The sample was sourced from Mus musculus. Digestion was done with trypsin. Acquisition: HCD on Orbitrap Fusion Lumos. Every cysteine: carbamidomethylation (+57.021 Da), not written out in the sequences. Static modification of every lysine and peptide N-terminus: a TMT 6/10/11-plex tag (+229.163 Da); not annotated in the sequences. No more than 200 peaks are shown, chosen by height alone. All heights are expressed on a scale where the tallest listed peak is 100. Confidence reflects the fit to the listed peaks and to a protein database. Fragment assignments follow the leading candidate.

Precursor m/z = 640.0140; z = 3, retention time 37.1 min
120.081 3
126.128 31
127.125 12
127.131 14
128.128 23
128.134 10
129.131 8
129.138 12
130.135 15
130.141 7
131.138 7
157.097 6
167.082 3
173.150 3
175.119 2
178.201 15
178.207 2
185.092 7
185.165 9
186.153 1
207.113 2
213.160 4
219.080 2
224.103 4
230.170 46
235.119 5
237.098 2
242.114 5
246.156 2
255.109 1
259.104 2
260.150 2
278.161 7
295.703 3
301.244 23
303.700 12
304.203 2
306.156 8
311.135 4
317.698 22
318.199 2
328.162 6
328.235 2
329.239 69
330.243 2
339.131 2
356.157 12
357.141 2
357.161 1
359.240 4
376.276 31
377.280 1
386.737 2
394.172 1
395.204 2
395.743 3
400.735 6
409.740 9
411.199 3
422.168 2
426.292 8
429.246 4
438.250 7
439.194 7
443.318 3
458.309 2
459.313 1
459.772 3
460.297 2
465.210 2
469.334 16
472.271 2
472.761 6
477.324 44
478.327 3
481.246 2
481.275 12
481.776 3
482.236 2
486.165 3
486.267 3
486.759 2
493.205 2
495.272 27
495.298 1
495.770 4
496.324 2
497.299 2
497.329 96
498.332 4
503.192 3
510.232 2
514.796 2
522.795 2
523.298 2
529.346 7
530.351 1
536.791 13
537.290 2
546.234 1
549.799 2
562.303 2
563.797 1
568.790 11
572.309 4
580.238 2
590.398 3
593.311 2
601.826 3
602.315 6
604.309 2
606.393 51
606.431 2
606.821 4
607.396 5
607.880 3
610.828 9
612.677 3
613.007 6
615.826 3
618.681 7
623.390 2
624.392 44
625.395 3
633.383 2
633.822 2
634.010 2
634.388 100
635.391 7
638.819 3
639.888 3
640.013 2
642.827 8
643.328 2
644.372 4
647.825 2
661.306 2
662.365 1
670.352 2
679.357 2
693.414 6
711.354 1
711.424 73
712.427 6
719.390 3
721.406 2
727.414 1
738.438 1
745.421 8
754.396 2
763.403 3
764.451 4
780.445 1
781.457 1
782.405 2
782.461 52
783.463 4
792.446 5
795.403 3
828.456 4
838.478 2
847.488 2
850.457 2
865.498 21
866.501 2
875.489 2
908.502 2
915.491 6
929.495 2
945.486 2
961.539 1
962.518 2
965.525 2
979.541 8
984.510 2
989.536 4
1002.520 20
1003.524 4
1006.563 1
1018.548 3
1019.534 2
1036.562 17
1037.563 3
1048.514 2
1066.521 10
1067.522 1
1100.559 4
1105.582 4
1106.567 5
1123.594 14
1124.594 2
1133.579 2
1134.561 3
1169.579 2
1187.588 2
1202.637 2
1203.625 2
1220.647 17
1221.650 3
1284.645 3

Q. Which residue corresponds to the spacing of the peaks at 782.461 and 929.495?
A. The gap is 147.034, which matches methionine (M) with oxidation, residue mass 147.035.

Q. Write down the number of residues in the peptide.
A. 14 residues.

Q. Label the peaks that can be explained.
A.
376.276 y1 +K
477.324 y2 +T
624.392 y3 +F
711.424 y4 +S
782.461 y5 +A
929.495 y6 +M[Oxidation]
1100.559 y8 +GN
1187.588 y9 +S
1284.645 y10 +P
642.827 y10++
711.354 y11++ +H
795.403 y13++ +PA
329.239 b1 +V
426.292 b2 +P
497.329 b3 +A
634.388 b4 +H
317.698 b4++
409.740 b6++ +PS
875.489 b7 +G
438.250 b7++
989.536 b8 +N
495.272 b8++
568.790 b9++ +M[Oxidation]
604.309 b10++ +A
647.825 b11++ +S
459.313 y2-H2O
460.297 y2-NH3
693.414 y4-H2O
764.451 y5-H2O
865.498 y6-CH4SO
979.541 y7-CH4SO
1036.562 y8-CH4SO
1123.594 y9-CH4SO
1169.579 y9-H2O
1220.647 y10-CH4SO
610.828 y10-CH4SO++
633.822 y10-H2O++
679.357 y11-CH4SO++
763.403 y13-CH4SO++
400.735 b6-H2O++
429.246 b7-H2O++
486.267 b8-H2O++
486.759 b8-NH3++
301.244 a1
469.334 a3
606.393 a4
961.539 a8
618.681 p-CH4SO+++
634.010 p-H2O+++
640.013 p+++
157.097 PS-CO internal
167.082 PS-H2O internal
185.092 PS internal
219.080 M[Oxidation]A internal
224.103 PSG-H2O internal
235.119 HP internal
242.114 PSG internal
259.104 SGN internal
306.156 PAH internal
356.157 PSGN internal
503.192 PSGNM[Oxidation] internal
120.081 Imm-F
230.170 cleaved tag
126.128 reporter ion
127.125 reporter ion
127.131 reporter ion
128.128 reporter ion
128.134 reporter ion
129.131 reporter ion
129.138 reporter ion
130.135 reporter ion
130.141 reporter ion
131.138 reporter ion
318.199 b4++ isotope
330.243 b1 isotope
357.161 PSGN internal isotope
377.280 y1 isotope
478.327 y2 isotope
495.770 b8++ isotope
498.332 b3 isotope
607.396 a4 isotope
625.395 y3 isotope
635.391 b4 isotope
643.328 y10++ isotope
712.427 y4 isotope
783.463 y5 isotope
866.501 y6-CH4SO isotope
1037.563 y8-CH4SO isotope
1124.594 y9-CH4SO isotope
1221.650 y10-CH4SO isotope

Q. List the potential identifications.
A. VPAHPSGNM[Oxidation]ASFTK, firm

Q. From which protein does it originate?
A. Retinoic acid receptor RXR-alpha (Rxra, P28700), residues 124 to 137.